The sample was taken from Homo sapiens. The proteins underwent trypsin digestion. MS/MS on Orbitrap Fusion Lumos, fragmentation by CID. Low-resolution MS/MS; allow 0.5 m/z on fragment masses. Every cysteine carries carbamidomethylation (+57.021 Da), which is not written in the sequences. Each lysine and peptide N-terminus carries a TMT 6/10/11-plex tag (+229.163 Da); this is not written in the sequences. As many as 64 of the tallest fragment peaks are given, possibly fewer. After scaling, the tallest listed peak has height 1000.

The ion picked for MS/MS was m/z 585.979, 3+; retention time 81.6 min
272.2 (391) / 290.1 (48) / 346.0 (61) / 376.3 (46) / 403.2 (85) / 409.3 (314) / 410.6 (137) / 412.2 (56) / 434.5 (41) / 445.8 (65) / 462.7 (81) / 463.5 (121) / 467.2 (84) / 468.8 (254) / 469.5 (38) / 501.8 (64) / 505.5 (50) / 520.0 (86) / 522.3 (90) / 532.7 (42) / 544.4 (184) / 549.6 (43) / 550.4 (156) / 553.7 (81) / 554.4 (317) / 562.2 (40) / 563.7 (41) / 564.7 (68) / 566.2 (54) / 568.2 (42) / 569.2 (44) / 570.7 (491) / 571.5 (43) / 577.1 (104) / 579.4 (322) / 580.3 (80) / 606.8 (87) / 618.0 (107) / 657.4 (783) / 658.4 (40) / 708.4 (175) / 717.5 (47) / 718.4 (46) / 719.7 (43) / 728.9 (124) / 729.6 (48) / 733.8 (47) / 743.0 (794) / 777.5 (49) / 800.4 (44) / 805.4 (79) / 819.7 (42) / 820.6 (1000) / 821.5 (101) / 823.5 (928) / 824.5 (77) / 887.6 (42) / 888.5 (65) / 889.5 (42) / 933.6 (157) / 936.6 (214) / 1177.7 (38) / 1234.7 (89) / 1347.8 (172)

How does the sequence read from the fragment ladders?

Precursor at m/z 585.979 and 3+, hence neutral mass 1754.915 Da.

y series, read from the C-terminus, beginning at water plus a proton (19.018):
y2 272.2: +253.2 = a gap that could be P + R
y3 409.3: +137.1 = H
y4 522.3: +113.0 = L/I
y5 579.4: +57.1 = G
y6 708.4: +129.0 = E
y7 823.5: +115.1 = a mass that would fit D
y8 936.6: +113.1 = L/I
MH+ - last y ion: 819.3 = a gap (residues unknown)

The b ladder begins at 1.007 (a proton) and is read from the N-terminus:
b? 544.4: +543.4 = a gap that could be Q + W, after taking off the terminal +229.16
b? 657.4: +113.0 = L/I
b? 820.6: +163.2 = Y
b? 933.6: +113.0 = L/I
b? 1177.7: +244.1 = a gap that could be D + E, or F + P, or L/I + M, or M(+15.99) + P
b? 1234.7: +57.0 = G
b? 1347.8: +113.1 = L/I
Difference between MH+ less water and the last b ion: 390.1 = a gap (residues unknown)

Sequence with mass gaps: [gap 543.4]LYL[gap 115.1]EGLH[gap 253.2]. L stands for leucine or isoleucine, which have the same mass.

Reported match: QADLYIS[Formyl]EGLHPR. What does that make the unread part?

The gap of 543.4 is [TMT6plex]-QAD, calculated 543.286.
The gap of 115.1 is S[Formyl], calculated 115.027.
The gap of 253.2 is PR, calculated 253.154.
Peptide mass: 1754.915 Da (calculated).

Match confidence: probable
Identified fragments:
  272.2 y2
  403.2 y7-18^2
  409.3 y3
  467.2 y12^3 or b6^2
  468.8 y8^2
  522.3 y4
  544.4 b3
  550.4 y9^2
  579.4 y5
  580.3 y5+i
  606.8 y10^2
  618.0 b9^2
  657.4 b4
  658.4 b4+i
  708.4 y6
  743.0 b11^2
  820.6 b5
  821.5 b5+i
  823.5 y7
  824.5 y7+i
  933.6 b6
  936.6 y8
  1177.7 b8
  1234.7 b9
  1347.8 b10